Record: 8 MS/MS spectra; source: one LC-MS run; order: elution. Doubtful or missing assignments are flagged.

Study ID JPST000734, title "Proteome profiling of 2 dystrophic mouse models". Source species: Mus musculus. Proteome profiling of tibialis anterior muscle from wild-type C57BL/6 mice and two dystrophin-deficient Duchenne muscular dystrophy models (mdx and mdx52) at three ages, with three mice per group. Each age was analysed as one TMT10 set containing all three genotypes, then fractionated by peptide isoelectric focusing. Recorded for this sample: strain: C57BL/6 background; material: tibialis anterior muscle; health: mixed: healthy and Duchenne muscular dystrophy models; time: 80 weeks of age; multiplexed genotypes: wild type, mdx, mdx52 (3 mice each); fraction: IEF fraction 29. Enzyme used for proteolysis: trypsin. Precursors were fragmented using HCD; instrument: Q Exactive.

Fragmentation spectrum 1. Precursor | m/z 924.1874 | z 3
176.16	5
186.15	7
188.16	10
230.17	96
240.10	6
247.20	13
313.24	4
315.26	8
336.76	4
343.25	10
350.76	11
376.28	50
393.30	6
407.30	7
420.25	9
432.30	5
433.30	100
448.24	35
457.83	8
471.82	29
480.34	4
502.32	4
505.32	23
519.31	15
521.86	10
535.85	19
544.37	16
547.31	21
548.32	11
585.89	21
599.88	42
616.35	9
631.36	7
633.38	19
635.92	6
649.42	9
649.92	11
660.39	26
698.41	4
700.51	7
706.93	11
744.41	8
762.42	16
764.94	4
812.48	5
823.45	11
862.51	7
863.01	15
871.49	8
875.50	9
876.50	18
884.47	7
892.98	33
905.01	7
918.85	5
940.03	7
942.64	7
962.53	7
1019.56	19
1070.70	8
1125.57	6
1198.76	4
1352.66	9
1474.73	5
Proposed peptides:
  [+229.1629]-IK[+229.1629]LEQQVDD[-18.0106]LEGSLEQEK[+229.1629], 70%
  [+229.1629]-IK[+229.1629]LEQQVDDLE[-18.0106]GSLEQEK[+229.1629], 10%
  [+229.1629]-IK[+229.1629]LEQQVD[-18.0106]DLEGSLEQEK[+229.1629], 5%
Annotated peaks, assuming the first:
176.16	5	unknown
186.15	7	unknown
188.16	10	unknown
230.17	96	intact tag
240.10	6	unknown
247.20	13	unknown
313.24	4	unknown
315.26	8	a1+
336.76	4	unknown
343.25	10	b1+
350.76	11	b2++
376.28	50	y1+
393.30	6	unknown
407.30	7	b3++
420.25	9	unknown
432.30	5	unknown
433.30	100	unknown
448.24	35	unknown
457.83	8	unknown
471.82	29	b4++
480.34	4	unknown
502.32	4	unknown
505.32	23	y2+
519.31	15	unknown
521.86	10	unknown
535.85	19	b5++
544.37	16	unknown
547.31	21	unknown
548.32	11	unknown
585.89	21	unknown
599.88	42	b6++
616.35	9	y3-NH3+
631.36	7	unknown
633.38	19	y3+
635.92	6	unknown
649.42	9	b7++
649.92	11	b7++ isotope
660.39	26	unknown
698.41	4	b8-NH3++
700.51	7	b2+
706.93	11	b8++
744.41	8	y4-H2O+
762.42	16	y4+
764.94	4	unknown
812.48	5	unknown
823.45	11	unknown
862.51	7	unknown
863.01	15	unknown
871.49	8	unknown
875.50	9	y5+
876.50	18	b11++
884.47	7	unknown
892.98	33	unknown
905.01	7	b12++
918.85	5	unknown
940.03	7	unknown
942.64	7	b4+
962.53	7	unknown
1019.56	19	y7+
1070.70	8	b5+
1125.57	6	unknown
1198.76	4	b6+
1352.66	9	unknown
1474.73	5	unknown

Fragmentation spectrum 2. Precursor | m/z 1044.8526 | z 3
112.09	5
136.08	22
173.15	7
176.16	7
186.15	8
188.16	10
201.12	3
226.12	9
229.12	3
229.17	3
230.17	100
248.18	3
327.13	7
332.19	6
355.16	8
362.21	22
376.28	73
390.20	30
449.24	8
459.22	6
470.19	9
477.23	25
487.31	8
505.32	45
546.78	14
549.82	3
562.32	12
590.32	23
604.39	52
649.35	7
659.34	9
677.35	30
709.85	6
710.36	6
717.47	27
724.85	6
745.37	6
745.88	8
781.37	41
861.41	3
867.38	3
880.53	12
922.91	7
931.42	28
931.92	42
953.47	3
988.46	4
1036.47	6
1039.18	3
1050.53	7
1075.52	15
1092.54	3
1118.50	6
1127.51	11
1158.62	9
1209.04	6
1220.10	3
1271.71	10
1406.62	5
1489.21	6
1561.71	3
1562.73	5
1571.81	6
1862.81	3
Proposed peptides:
  [+229.1629]-C[+57.0215]SLSW[+15.9949]GRPQEDGGADIDYYIVEK[+229.1629], 75%
Annotated peaks:
112.09	5	imm(R-NH3)
136.08	22	imm(Y)
173.15	7	unknown
176.16	7	unknown
186.15	8	unknown
188.16	10	unknown
201.12	3	internal SL
226.12	9	internal PQ
229.12	3	internal DI
229.17	3	unknown
230.17	100	intact tag
248.18	3	unknown
327.13	7	internal YY
332.19	6	unknown
355.16	8	internal PQE
362.21	22	a1+
376.28	73	y1+
390.20	30	b1+
449.24	8	a2+
459.22	6	b2-H2O+
470.19	9	internal PQED
477.23	25	b2+
487.31	8	y2-H2O+
505.32	45	y2+
546.78	14	b7++
549.82	3	unknown
562.32	12	a3+
590.32	23	b3+
604.39	52	y3+
649.35	7	a4+
659.34	9	b9++
677.35	30	b4+
709.85	6	unknown
710.36	6	unknown
717.47	27	y4+
724.85	6	unknown
745.37	6	unknown
745.88	8	unknown
781.37	41	b11++
861.41	3	b5-H2O+
867.38	3	unknown
880.53	12	y5+
922.91	7	b15-NH3++
931.42	28	b15++
931.92	42	b15++ isotope
953.47	3	unknown
988.46	4	unknown
1036.47	6	b17-H2O++
1039.18	3	precursor-NH3+++
1050.53	7	unknown
1075.52	15	b7-NH3+
1092.54	3	b7+
1118.50	6	b18-NH3++
1127.51	11	unknown
1158.62	9	y7+
1209.04	6	unknown
1220.10	3	unknown
1271.71	10	y8+
1406.62	5	unknown
1489.21	6	unknown
1561.71	3	unknown
1562.73	5	unknown
1571.81	6	y12+
1862.81	3	unknown

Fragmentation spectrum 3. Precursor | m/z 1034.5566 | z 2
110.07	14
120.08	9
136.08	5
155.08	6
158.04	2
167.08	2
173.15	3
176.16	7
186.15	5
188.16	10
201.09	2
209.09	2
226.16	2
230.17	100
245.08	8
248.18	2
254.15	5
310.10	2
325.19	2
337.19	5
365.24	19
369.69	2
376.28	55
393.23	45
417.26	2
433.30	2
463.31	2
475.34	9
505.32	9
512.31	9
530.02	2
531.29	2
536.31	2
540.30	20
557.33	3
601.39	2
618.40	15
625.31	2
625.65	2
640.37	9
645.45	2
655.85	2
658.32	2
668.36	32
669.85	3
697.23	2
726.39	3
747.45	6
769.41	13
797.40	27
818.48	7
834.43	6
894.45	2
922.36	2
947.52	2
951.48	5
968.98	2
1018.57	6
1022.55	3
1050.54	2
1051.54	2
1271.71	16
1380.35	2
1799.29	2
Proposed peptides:
  [+229.1629]-YFQEPGVAEAELEK[+229.1629], 99%
Modifications: a TMT 6/10/11-plex tag on the N-terminus and a TMT 6/10/11-plex tag on K14
Annotated peaks:
110.07	14	unknown
120.08	9	imm(F)
136.08	5	imm(Y)
155.08	6	internal PG
158.04	2	unknown
167.08	2	unknown
173.15	3	unknown
176.16	7	unknown
186.15	5	unknown
188.16	10	unknown
201.09	2	internal AE
209.09	2	unknown
226.16	2	unknown
230.17	100	intact tag
245.08	8	unknown
248.18	2	unknown
254.15	5	internal PGV
310.10	2	unknown
325.19	2	internal PGVA
337.19	5	unknown
365.24	19	a1+
369.69	2	unknown
376.28	55	y1+
393.23	45	b1+
417.26	2	unknown
433.30	2	unknown
463.31	2	unknown
475.34	9	unknown
505.32	9	y2+
512.31	9	a2+
530.02	2	unknown
531.29	2	unknown
536.31	2	unknown
540.30	20	b2+
557.33	3	unknown
601.39	2	unknown
618.40	15	y3+
625.31	2	unknown
625.65	2	unknown
640.37	9	a3+
645.45	2	unknown
655.85	2	unknown
658.32	2	unknown
668.36	32	b3+
669.85	3	unknown
697.23	2	unknown
726.39	3	unknown
747.45	6	y4+
769.41	13	a4+
797.40	27	b4+
818.48	7	y5+
834.43	6	unknown
894.45	2	unknown
922.36	2	unknown
947.52	2	y6+
951.48	5	b6+
968.98	2	unknown
1018.57	6	y7+
1022.55	3	a7+
1050.54	2	b7+
1051.54	2	b7+ isotope
1271.71	16	y10+
1380.35	2	unknown
1799.29	2	unknown

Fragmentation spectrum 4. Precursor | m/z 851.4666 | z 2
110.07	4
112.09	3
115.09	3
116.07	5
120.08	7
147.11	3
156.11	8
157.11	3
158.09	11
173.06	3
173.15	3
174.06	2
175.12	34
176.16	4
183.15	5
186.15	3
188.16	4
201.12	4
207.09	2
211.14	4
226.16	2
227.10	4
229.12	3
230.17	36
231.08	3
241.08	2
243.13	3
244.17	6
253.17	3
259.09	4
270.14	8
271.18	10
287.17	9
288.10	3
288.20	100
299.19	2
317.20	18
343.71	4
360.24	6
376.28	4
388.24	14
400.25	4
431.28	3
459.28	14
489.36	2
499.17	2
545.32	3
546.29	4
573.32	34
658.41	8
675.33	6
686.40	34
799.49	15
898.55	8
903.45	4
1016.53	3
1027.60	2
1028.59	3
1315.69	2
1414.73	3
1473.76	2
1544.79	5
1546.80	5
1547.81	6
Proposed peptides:
  [+229.1629]-SAANLIVEEE[+14.0157]DLR, 70%
  [+229.1629]-SAANLIVEEED[+14.0157]LR, 20%
Annotated peaks, assuming the first:
110.07	4	unknown
112.09	3	imm(R-NH3)
115.09	3	unknown
116.07	5	unknown
120.08	7	unknown
147.11	3	unknown
156.11	8	unknown
157.11	3	y1-H2O+
158.09	11	y1-NH3+
173.06	3	unknown
173.15	3	unknown
174.06	2	unknown
175.12	34	y1+
176.16	4	unknown
183.15	5	unknown
186.15	3	unknown
188.16	4	unknown
201.12	4	internal VE-CO
207.09	2	unknown
211.14	4	unknown
226.16	2	unknown
227.10	4	unknown
229.12	3	internal VE
230.17	36	intact tag
231.08	3	unknown
241.08	2	internal EE-H2O
243.13	3	unknown
244.17	6	unknown
253.17	3	unknown
259.09	4	internal EE
270.14	8	unknown
271.18	10	y2-NH3+
287.17	9	unknown
288.10	3	unknown
288.20	100	y2+
299.19	2	unknown
317.20	18	b1+
343.71	4	unknown
360.24	6	a2+
376.28	4	unknown
388.24	14	b2+
400.25	4	unknown
431.28	3	a3+
459.28	14	b3+
489.36	2	unknown
499.17	2	unknown
545.32	3	a4+
546.29	4	y4+
573.32	34	b4+
658.41	8	a5+
675.33	6	y5+
686.40	34	b5+
799.49	15	b6+
898.55	8	b7+
903.45	4	y7+
1016.53	3	y8+
1027.60	2	b8+
1028.59	3	b8+ isotope
1315.69	2	unknown
1414.73	3	b11+
1473.76	2	unknown
1544.79	5	unknown
1546.80	5	unknown
1547.81	6	unknown

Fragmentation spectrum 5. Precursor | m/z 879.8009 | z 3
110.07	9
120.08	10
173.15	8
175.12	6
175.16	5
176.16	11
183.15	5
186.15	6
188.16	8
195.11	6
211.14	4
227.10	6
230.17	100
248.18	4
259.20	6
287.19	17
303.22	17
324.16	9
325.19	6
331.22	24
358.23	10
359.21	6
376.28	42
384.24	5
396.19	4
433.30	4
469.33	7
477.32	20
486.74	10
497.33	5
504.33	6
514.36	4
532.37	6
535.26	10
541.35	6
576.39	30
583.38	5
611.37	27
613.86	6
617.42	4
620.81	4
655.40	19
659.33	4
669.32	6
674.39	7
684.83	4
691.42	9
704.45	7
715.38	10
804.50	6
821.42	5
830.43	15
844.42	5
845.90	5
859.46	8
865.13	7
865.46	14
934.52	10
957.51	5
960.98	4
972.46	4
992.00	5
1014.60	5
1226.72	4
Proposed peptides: not identified

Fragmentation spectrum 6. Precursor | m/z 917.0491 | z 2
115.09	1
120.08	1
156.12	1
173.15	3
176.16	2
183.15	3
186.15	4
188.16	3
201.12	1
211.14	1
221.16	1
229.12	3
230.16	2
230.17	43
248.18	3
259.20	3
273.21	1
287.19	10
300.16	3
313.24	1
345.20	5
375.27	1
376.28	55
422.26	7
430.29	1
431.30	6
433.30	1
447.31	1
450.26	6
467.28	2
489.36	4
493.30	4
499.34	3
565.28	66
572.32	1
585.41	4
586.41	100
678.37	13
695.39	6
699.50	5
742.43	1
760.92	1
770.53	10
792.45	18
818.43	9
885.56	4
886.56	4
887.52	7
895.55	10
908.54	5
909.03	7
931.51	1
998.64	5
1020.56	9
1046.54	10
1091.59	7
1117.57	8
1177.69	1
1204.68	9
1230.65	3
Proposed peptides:
  [+229.1629]-GYDLRIDAIPIK[+229.1629] isolated at M+1, 90%
Modifications: a TMT 6/10/11-plex tag on the N-terminus and a TMT 6/10/11-plex tag on K12
Annotated peaks:
115.09	1	unknown
120.08	1	unknown
156.12	1	unknown
173.15	3	unknown
176.16	2	unknown
183.15	3	internal IP-CO
186.15	4	unknown
188.16	3	unknown
201.12	1	internal DL-CO
211.14	1	internal IP
221.16	1	unknown
229.12	3	internal DL
230.16	2	unknown
230.17	43	intact tag
248.18	3	unknown
259.20	3	a1+
273.21	1	unknown
287.19	10	b1+
300.16	3	internal IDA
313.24	1	unknown
345.20	5	unknown
375.27	1	unknown
376.28	55	y1+
422.26	7	a2+
430.29	1	unknown
431.30	6	unknown
433.30	1	unknown
447.31	1	unknown
450.26	6	b2+
467.28	2	unknown
489.36	4	y2+
493.30	4	unknown
499.34	3	unknown
565.28	66	b3+
572.32	1	unknown
585.41	4	unknown
586.41	100	y3+
678.37	13	b4+
695.39	6	unknown
699.50	5	y4+
742.43	1	unknown
760.92	1	unknown
770.53	10	y5+
792.45	18	unknown
818.43	9	unknown
885.56	4	y6+
886.56	4	y6+ isotope
887.52	7	unknown
895.55	10	unknown
908.54	5	unknown
909.03	7	unknown
931.51	1	unknown
998.64	5	y7+
1020.56	9	unknown
1046.54	10	unknown
1091.59	7	unknown
1117.57	8	unknown
1177.69	1	unknown
1204.68	9	unknown
1230.65	3	unknown

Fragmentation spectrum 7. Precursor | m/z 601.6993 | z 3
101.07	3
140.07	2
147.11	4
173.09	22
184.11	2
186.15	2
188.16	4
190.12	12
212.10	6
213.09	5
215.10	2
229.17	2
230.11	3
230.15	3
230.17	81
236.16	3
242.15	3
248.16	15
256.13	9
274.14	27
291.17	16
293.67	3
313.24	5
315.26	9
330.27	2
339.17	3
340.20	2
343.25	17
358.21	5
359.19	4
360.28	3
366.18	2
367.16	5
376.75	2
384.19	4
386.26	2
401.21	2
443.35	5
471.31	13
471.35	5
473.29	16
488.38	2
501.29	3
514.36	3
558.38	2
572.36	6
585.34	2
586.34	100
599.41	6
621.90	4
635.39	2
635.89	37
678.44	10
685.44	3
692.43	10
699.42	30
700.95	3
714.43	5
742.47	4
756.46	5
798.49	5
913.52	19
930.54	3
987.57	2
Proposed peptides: unknown

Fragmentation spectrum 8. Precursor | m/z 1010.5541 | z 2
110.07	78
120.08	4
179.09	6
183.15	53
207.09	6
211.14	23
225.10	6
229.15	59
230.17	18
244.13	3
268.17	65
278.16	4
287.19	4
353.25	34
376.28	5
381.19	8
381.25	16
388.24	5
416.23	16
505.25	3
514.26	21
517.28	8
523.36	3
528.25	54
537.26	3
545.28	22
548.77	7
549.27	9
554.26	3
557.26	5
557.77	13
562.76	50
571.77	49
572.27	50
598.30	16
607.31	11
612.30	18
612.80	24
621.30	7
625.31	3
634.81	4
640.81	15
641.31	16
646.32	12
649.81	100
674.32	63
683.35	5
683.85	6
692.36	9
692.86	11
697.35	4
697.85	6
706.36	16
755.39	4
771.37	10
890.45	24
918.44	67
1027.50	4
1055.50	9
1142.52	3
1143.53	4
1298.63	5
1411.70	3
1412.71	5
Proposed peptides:
  [+229.1629]-GEEEPFHSVGLPIGLPL, 99%
Modifications: a TMT 6/10/11-plex tag on the N-terminus
Annotated peaks:
110.07	78	imm(H)
120.08	4	imm(F)
179.09	6	unknown
183.15	53	unknown
207.09	6	internal HS-H2O
211.14	23	y2-H2O+
225.10	6	internal HS
229.15	59	y2+
230.17	18	intact tag
244.13	3	internal SVG
268.17	65	internal GLP
278.16	4	unknown
287.19	4	b1+
353.25	34	unknown
376.28	5	unknown
381.19	8	internal HSVG
381.25	16	y4-H2O+
388.24	5	a2+
416.23	16	b2+
505.25	3	unknown
514.26	21	unknown
517.28	8	a3+
523.36	3	unknown
528.25	54	unknown
537.26	3	unknown
545.28	22	b3+
548.77	7	unknown
549.27	9	unknown
554.26	3	unknown
557.26	5	unknown
557.77	13	unknown
562.76	50	b8-H2O++
571.77	49	b8++
572.27	50	b8++ isotope
598.30	16	unknown
607.31	11	unknown
612.30	18	b9-H2O++
612.80	24	b9-H2O++ isotope
621.30	7	b9++
625.31	3	internal PFHSVG
634.81	4	unknown
640.81	15	b10-H2O++
641.31	16	b10-H2O++ isotope
646.32	12	a4+
649.81	100	b10++
674.32	63	b4+
683.35	5	unknown
683.85	6	unknown
692.36	9	unknown
692.86	11	unknown
697.35	4	b11-H2O++
697.85	6	b11-H2O++ isotope
706.36	16	b11++
755.39	4	unknown
771.37	10	b5+
890.45	24	a6+
918.44	67	b6+
1027.50	4	a7+
1055.50	9	b7+
1142.52	3	b8+
1143.53	4	b8+ isotope
1298.63	5	b10+
1411.70	3	b11+
1412.71	5	b11+ isotope